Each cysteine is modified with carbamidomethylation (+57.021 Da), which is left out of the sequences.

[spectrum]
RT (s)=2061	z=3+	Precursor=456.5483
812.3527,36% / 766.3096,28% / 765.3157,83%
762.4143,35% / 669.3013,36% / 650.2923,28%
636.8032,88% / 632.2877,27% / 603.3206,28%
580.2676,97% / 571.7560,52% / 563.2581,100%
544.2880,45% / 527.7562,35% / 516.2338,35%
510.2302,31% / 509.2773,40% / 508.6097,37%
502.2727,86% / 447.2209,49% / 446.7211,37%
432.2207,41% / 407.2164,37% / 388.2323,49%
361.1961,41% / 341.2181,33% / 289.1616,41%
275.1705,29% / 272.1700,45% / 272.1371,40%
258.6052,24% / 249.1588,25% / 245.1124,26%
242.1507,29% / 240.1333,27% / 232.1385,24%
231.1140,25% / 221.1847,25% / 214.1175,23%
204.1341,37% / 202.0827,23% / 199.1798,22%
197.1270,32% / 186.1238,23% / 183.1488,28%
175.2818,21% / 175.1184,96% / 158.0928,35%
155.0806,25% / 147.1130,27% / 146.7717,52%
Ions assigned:
175.1184  y1 +R
289.1616  y2 +N
388.2323  y3 +V
502.2727  y4 +N
603.3206  y5 +T
361.1961  b3 +RGF
563.2581  b5 +SD
650.2923  b6 +S
765.3157  b7 +D
158.0928  y1-NH3
272.1371  y2-NH3
632.2877  b6-H2O
Top candidate: RGFSDSDTNVNR 0.99
Molecular formula: C54H86N20O22
Calculated mass: 1366.6226 Da
Precursor mass error: +0.4 ppm
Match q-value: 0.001
Precursor neutral mass: 1366.623 Da
Cleavage: one end was not made by the enzyme

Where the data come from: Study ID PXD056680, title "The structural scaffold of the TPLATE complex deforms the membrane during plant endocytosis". This sample is of Arabidopsis thaliana origin. The digestion used trypsin.